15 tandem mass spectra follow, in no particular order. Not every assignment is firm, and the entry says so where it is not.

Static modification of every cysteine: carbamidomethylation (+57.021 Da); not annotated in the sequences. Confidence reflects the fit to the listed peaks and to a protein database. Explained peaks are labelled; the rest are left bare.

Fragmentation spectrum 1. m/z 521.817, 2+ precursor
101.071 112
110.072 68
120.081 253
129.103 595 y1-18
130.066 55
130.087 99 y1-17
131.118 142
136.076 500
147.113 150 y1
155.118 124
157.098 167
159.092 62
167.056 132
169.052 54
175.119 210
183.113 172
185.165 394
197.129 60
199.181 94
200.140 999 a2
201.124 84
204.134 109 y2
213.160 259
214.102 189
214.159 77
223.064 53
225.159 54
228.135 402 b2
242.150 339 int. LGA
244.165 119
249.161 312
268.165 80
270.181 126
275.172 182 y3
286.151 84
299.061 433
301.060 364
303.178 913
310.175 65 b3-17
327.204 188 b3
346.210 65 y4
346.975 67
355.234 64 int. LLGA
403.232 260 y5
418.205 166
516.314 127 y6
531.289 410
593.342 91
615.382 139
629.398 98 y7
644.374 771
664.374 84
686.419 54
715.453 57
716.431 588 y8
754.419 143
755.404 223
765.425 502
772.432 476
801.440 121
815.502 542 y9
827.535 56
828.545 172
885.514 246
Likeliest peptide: NLVSLLGAAGK
Confidence: 0.99

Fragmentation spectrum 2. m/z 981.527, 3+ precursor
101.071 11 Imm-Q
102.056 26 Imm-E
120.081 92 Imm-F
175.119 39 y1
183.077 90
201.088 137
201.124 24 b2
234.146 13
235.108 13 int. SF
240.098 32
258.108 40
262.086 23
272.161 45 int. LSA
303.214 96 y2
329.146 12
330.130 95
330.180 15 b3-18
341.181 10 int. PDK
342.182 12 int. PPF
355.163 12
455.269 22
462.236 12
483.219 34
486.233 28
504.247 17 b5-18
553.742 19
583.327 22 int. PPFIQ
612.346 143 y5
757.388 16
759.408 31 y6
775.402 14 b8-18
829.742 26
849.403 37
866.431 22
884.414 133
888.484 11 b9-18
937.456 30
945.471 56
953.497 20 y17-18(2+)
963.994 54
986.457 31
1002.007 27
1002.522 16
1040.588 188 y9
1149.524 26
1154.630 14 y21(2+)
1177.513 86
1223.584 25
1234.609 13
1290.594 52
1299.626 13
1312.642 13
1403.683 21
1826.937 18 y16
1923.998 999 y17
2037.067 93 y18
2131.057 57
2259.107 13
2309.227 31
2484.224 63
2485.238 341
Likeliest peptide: LSFSSLSAILPPFIQGEDPALFPPDKR
Confidence: 0.90

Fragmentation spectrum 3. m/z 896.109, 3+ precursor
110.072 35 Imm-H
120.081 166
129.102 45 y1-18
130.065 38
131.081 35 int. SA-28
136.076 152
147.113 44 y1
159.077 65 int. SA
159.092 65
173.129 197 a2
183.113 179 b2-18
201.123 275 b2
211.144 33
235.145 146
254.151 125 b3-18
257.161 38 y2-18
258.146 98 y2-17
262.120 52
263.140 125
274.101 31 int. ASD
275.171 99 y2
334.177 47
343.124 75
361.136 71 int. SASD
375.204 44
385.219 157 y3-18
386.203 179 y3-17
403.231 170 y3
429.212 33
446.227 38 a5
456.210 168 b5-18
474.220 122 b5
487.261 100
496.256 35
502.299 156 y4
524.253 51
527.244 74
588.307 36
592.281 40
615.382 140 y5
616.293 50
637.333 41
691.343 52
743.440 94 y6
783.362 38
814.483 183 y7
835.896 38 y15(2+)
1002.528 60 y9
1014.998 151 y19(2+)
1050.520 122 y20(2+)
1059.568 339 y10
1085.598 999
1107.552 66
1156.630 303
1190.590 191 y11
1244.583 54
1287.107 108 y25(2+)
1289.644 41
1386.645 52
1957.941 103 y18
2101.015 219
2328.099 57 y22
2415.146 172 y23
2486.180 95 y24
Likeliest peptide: ISASDLAASSLHEDVMGGMAQLVQQK
Confidence: 0.99

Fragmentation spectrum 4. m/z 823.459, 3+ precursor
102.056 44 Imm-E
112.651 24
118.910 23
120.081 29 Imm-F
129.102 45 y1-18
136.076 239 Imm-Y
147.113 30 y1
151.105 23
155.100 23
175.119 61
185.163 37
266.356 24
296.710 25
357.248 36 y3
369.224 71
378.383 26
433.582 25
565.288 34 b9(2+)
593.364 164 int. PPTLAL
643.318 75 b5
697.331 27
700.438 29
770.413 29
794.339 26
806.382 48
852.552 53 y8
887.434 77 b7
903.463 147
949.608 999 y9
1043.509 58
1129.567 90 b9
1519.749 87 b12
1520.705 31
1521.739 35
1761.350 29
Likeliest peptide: YRPPEPFLEYNLPPTLALPLK
Confidence: 0.90

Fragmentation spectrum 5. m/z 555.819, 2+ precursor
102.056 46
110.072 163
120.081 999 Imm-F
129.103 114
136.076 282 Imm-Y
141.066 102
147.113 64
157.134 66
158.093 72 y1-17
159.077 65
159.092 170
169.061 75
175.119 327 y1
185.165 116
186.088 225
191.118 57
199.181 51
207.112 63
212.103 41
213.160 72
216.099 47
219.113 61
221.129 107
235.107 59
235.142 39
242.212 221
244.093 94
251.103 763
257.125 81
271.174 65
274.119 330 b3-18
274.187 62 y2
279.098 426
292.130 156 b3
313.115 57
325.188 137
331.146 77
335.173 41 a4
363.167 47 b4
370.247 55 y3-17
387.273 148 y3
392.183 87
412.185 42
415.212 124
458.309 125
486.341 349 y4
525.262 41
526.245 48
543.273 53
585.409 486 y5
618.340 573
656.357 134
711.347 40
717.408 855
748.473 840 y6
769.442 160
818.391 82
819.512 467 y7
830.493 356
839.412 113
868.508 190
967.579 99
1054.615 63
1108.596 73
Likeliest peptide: GSFAYVVLVR
Confidence: 0.99

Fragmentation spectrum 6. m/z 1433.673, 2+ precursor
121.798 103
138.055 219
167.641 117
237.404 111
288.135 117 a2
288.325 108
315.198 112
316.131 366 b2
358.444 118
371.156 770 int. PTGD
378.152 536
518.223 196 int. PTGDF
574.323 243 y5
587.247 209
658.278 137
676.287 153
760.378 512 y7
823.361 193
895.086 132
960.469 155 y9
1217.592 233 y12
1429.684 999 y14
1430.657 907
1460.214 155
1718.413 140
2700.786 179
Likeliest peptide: EWVPTGDFSAFSLPDSAVAEGEGLEQK
Confidence: 0.60

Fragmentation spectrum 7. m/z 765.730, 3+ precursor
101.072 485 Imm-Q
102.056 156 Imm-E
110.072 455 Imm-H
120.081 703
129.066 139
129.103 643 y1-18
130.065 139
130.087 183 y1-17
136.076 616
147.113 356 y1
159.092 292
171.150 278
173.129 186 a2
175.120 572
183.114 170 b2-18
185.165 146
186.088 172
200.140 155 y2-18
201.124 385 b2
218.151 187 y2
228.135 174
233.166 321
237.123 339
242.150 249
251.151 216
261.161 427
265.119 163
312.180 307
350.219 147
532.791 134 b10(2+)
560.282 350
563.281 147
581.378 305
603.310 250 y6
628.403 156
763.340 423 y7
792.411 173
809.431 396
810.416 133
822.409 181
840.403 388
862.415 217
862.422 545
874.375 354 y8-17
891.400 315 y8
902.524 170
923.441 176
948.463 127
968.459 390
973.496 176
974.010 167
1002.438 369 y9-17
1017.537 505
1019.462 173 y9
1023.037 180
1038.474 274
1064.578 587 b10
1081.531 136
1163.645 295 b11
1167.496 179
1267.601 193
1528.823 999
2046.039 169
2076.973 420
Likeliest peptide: VTQIAAHTLEVLQQCGNDVAK
Confidence: 0.90

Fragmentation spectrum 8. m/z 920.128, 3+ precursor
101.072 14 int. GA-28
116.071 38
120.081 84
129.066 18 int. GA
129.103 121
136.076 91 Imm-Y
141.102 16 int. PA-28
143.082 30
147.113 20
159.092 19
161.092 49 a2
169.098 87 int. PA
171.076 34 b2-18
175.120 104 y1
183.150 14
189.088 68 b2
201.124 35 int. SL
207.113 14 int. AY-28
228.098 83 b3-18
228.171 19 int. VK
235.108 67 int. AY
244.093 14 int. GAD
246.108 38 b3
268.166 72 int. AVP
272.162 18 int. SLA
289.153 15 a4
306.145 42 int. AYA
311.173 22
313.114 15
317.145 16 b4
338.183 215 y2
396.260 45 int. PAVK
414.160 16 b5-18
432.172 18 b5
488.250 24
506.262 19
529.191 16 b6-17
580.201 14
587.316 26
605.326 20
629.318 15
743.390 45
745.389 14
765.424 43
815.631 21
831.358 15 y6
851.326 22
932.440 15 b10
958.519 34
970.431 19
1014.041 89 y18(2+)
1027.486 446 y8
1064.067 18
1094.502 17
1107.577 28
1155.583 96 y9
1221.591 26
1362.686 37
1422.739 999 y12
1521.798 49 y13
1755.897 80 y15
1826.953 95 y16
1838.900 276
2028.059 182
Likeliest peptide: STGADNSVSLAYAVPAVKPVTYNDYR
Confidence: 0.99

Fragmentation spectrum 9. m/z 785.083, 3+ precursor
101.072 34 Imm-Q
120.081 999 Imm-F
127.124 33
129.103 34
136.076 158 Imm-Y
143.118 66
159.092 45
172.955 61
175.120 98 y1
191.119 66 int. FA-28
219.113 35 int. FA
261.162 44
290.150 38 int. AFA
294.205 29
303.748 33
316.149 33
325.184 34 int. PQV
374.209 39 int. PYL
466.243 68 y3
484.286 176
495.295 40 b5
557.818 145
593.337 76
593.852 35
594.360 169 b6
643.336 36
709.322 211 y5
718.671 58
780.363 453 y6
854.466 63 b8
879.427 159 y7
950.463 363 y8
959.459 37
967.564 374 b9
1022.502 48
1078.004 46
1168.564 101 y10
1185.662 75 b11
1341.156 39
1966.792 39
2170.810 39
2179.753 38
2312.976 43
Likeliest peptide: APQVVVPYLFAFAAVANEYQR
Confidence: 0.99

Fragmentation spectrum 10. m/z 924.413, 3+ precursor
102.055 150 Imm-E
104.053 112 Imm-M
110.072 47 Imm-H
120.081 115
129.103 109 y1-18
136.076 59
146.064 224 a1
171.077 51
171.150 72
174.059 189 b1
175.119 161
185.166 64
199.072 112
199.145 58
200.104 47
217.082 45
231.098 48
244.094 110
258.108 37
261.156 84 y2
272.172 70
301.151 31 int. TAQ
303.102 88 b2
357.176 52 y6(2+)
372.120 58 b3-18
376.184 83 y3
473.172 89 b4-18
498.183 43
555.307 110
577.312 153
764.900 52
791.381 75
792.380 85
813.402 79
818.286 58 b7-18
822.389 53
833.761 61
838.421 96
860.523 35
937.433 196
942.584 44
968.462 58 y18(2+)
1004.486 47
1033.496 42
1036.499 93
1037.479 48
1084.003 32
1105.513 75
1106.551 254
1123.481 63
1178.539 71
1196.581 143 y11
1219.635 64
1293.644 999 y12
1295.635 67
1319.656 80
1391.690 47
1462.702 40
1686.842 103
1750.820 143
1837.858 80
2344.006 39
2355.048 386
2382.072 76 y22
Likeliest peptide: [Acetyl]-MESTDTEVTAQENPPTADVTHVDNK
Confidence: 0.90

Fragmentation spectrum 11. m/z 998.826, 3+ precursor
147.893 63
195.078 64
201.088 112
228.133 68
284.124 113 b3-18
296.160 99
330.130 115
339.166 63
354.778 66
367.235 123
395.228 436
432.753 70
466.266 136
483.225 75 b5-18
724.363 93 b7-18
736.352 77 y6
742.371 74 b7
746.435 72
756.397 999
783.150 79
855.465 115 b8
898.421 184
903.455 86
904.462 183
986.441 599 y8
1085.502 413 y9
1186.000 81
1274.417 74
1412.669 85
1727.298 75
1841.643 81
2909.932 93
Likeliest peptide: ETAAQLQLNEEQVQDLVVSYSEEMLK
Confidence: 0.60

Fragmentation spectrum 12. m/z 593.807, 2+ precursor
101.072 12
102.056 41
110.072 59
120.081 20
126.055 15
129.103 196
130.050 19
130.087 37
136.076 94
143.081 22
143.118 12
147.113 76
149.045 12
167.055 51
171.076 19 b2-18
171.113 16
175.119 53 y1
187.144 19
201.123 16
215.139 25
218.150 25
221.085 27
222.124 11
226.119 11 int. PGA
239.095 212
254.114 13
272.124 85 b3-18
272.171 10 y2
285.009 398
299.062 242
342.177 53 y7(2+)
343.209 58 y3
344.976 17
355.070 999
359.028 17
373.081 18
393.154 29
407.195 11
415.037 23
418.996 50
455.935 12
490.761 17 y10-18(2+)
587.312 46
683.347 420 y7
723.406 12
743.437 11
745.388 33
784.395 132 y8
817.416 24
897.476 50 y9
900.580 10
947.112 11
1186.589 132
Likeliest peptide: TSTITPGADAPR
Confidence: 0.99

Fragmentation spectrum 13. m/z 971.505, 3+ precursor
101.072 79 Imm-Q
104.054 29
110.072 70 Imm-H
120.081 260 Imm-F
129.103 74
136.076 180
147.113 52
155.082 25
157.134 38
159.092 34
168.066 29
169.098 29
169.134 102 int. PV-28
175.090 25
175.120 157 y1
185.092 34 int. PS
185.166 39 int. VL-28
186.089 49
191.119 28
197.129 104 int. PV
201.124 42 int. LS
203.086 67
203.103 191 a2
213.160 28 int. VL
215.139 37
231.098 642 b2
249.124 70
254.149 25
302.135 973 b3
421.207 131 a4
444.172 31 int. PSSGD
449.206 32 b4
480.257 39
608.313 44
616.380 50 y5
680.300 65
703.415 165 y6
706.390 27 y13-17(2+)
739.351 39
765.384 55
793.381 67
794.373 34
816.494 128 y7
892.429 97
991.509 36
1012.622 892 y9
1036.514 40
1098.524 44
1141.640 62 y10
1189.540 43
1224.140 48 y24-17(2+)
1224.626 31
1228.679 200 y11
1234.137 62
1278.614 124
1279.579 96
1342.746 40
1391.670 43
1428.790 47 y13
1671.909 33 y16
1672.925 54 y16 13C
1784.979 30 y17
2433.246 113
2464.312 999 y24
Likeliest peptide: TEAFPSSGDVHLSGVSLSEPVLSSLLQR
Confidence: 0.90

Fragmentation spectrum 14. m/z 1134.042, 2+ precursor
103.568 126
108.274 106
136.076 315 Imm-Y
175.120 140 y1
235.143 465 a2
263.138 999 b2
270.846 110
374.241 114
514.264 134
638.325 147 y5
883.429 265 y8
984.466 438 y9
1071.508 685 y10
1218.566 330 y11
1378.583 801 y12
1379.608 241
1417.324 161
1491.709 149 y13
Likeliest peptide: VYITANNLCFSTGTSSTFQR
Confidence: 0.90

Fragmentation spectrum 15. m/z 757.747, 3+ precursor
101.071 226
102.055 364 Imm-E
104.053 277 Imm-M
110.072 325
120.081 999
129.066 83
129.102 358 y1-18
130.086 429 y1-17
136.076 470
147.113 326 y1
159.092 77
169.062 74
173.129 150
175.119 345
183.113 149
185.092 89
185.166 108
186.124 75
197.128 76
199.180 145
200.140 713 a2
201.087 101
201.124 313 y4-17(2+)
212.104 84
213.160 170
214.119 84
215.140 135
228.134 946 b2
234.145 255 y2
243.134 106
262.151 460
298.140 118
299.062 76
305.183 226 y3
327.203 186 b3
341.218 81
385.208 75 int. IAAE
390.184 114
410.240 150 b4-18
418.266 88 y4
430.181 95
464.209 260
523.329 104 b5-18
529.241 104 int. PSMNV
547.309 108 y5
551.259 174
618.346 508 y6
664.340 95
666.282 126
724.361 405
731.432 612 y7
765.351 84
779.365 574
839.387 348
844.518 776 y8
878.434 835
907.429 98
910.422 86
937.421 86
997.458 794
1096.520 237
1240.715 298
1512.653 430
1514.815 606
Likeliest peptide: LNVTIAAESPSMNVLLAEIASK
Confidence: 0.90

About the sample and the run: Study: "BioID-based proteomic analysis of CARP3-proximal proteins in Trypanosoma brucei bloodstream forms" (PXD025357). The sample was obtained from Trypanosoma brucei. The proteins were cleaved with trypsin. MS/MS acquired on Q Exactive. Where isotope peaks gave a fragment's charge, it was converted to its singly charged m/z.